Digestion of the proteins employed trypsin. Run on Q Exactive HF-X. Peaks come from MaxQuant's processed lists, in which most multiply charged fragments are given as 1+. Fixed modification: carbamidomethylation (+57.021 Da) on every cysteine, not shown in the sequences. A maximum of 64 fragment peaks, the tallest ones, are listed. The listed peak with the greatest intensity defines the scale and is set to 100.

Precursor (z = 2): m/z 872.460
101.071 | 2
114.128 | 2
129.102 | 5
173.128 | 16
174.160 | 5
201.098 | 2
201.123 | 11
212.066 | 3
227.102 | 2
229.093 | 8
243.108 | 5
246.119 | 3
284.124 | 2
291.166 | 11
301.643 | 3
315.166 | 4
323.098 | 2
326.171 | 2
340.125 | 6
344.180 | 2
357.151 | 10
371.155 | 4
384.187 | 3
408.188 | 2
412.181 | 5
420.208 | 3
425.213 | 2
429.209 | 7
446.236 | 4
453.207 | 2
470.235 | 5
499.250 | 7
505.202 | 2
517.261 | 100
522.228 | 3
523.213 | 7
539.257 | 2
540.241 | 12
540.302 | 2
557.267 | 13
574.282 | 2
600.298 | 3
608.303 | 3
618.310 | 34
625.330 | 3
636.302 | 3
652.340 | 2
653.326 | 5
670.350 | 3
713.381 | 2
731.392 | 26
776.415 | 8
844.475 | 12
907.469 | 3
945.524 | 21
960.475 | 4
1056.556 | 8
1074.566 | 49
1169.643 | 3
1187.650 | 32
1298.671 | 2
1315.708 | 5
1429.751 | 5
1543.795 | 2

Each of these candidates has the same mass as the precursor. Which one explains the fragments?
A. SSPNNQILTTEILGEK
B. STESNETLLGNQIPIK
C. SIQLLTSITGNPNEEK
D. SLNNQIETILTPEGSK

Answer: D

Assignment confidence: almost certain
Annotation: 101.071 immonium Q | 129.102 y1-H2O | 173.128 a2 | 201.098 int NN-CO | 201.123 b2 | 227.102 int PE | 229.093 int NN | 243.108 int NQ | 284.124 int PEG | 291.166 y3 | 315.166 b3 | 326.171 int IET-H2O | 344.180 int IET | 357.151 int NNQ | 371.155 int PEGS | 412.181 b4-NH3 | 420.208 y4 | 429.209 b4 | 470.235 int LNNQ | 499.250 y5-H2O | 517.261 y5 | 539.257 b5-H2O | 540.241 b5-NH3 | 557.267 b5 | 600.298 y6-H2O | 618.310 y6 | 652.340 b6-H2O | 653.326 b6-NH3 | 670.350 b6 | 713.381 y7-H2O | 731.392 y7 | 844.475 y8 | 945.524 y9 | 1056.556 y10-H2O | 1074.566 y10 | 1169.643 y11-H2O | 1187.650 y11 | 1298.671 y12-NH3 | 1315.708 y12 | 1429.751 y13 | 1543.795 y14